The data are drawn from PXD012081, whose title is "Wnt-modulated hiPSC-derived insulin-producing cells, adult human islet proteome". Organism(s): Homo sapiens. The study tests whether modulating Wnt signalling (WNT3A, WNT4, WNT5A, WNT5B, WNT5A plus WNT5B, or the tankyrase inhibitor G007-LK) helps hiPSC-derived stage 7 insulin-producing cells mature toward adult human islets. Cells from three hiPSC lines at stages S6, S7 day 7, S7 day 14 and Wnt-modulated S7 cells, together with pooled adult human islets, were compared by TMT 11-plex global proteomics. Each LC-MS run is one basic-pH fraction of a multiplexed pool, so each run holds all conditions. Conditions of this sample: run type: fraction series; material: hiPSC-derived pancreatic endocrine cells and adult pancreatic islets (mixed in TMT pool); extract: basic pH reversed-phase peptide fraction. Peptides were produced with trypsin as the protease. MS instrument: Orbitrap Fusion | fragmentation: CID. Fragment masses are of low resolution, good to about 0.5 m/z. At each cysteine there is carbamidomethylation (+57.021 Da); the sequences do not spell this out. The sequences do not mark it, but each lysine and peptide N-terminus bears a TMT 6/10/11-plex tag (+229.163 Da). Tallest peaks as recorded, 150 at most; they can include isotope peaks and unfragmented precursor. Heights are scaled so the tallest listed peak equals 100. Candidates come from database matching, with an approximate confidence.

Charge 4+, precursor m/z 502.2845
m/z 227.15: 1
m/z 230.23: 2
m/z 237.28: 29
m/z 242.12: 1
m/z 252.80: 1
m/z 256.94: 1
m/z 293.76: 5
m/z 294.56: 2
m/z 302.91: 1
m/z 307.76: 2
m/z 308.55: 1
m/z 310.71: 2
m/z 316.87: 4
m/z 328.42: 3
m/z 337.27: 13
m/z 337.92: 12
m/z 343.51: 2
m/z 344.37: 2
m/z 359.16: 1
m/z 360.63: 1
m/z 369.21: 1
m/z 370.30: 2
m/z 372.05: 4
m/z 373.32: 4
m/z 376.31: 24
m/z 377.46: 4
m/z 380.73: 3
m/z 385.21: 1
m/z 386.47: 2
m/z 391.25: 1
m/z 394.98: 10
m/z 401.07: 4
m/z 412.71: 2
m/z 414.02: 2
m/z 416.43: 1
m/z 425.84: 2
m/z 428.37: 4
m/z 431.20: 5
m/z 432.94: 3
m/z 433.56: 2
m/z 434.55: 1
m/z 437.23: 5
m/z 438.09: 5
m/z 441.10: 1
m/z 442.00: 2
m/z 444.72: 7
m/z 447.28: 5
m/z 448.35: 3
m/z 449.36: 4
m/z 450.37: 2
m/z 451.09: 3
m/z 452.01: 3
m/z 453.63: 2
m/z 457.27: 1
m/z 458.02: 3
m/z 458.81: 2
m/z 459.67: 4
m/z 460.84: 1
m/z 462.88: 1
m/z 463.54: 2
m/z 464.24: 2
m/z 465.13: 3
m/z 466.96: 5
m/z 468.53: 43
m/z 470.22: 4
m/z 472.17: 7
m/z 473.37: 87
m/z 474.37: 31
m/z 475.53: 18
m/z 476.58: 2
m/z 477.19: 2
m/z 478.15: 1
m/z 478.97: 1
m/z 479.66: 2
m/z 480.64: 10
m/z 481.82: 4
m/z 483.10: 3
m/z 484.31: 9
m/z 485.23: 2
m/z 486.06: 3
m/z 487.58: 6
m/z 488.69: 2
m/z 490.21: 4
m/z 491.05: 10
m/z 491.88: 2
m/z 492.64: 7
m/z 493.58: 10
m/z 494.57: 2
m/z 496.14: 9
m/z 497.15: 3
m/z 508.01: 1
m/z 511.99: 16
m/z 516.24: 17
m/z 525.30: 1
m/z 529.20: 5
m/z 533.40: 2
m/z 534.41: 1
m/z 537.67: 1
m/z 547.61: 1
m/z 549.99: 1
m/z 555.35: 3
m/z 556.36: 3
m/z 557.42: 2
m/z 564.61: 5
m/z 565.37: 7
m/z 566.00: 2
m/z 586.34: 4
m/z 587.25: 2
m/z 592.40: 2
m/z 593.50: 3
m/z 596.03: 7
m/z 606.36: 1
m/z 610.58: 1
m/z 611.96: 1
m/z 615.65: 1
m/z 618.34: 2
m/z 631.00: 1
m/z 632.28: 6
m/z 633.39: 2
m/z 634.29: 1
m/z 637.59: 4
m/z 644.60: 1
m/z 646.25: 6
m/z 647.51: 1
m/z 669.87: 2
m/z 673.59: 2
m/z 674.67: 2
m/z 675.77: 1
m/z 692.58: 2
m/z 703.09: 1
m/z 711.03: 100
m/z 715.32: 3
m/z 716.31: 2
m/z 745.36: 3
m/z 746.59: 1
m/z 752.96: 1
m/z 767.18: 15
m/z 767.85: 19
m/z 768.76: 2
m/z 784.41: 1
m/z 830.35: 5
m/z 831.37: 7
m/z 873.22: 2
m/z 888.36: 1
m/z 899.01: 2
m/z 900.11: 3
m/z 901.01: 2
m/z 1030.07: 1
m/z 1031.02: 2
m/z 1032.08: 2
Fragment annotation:
| m/z | ion |
|---|---|
| 376.31 | y1 +K |
| 473.37 | y2 +P |
| 237.28 | y2(2+) |
| 586.34 | y3 +L |
| 516.24 | b7(2+) |
| 711.03 | b10(2+) +CTE |
| 767.85 | b11(2+) +L |
| 377.46 | y1 isotope |
| 474.37 | y2 isotope |
Candidate: RPFLASECTELPK
ID confidence: very strong
Chemical formula: C84[13C]8H150N20[15N]2O25S
Calculated monoisotopic mass: 2005.1072 Da
Precursor error: +0.8 ppm
Share of listed intensity explained: 38%
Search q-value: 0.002
Protein match: Pre-mRNA-splicing factor ISY1 homolog (ISY1, Q9ULR0)
Residues: 29-41
Neutral mass: 2005.109 Da